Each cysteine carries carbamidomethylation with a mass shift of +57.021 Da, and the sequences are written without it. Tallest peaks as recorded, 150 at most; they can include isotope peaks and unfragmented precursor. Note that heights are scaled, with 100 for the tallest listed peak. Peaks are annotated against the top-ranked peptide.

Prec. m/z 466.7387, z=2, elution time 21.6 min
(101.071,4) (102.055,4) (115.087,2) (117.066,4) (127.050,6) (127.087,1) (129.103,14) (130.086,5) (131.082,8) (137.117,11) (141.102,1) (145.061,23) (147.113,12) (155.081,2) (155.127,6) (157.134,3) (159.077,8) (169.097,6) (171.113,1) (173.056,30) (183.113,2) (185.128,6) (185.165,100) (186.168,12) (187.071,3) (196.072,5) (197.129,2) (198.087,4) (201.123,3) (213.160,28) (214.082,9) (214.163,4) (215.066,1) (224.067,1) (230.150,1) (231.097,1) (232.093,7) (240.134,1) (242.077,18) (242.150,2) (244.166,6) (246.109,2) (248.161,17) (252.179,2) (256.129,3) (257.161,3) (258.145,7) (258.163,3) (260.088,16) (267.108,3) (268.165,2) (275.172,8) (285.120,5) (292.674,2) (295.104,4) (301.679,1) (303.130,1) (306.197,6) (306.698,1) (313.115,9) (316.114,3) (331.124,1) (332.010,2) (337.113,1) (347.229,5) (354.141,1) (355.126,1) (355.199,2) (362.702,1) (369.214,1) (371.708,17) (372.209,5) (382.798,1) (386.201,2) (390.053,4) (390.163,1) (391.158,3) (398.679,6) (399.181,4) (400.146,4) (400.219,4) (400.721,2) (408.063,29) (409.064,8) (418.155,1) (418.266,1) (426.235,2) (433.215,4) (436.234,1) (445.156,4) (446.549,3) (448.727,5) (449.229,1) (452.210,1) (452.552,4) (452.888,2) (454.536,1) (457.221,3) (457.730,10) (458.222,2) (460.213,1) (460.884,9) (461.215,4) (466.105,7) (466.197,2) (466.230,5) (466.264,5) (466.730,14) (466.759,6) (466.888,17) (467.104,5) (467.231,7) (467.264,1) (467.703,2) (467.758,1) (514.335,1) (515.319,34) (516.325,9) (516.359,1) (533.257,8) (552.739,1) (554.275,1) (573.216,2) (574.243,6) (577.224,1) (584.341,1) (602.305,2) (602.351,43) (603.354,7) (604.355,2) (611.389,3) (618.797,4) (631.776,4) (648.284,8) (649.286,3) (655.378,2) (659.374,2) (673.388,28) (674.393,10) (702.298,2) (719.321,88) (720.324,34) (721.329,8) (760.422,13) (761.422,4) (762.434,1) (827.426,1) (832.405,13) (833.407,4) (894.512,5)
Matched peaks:
* 147.113 = y1
* 248.161 = y2
* 347.229 = y3
* 418.266 = y4
* 515.319 = y5
* 602.351 = y6
* 301.679 = y6²⁺
* 673.388 = y7
* 760.422 = y8
* 173.056 = b2
* 260.088 = b3
* 331.124 = b4
* 418.155 = b5
* 129.103 = y1-H2O
* 130.086 = y1-NH3
* 230.150 = y2-H2O
* 584.341 = y6-H2O
* 292.674 = y6-H2O²⁺
* 655.378 = y7-H2O
* 371.708 = y8-H2O²⁺
* 400.219 = y9-H2O²⁺
* 242.077 = b3-H2O
* 313.115 = b4-H2O
* 400.146 = b5-H2O
* 145.061 = a2
* 232.093 = a3
* 303.130 = a4
* 390.163 = a5
* 457.730 = precursor-H2O²⁺
* 246.109 = internal SAS
* 256.129 = internal ASP
* 268.165 = internal PAV
* 355.199 = internal SPAV
* 369.214 = internal PAVT
* 372.209 = y8-H2O²⁺ 13C
* 400.721 = y9-H2O²⁺ 13C
* 516.325 = y5 13C
* 603.354 = y6 13C
* 604.355 = y6 13C2
* 674.393 = y7 13C
* 761.422 = y8 13C
Call: DGSASPAVTK (prob. 0.99)
Modified residues: none
Formula: C38H65N11O16
Calculated mass: 931.4611 Da
Error: +1.9 ppm
Explained intensity: 35%
Organism: Homo sapiens
Order not fixed by the main ion series: D1-G2

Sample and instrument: The specimen is from Homo sapiens. The sample: material: cells; strain: 143B.TK- and its rho0 derivative (mixed); method: SILAC labelling, Q Exactive; silac mix: rho0 cells versus parental 143B.TK- cells. The digest was prepared with trypsin. Fragmentation | HCD.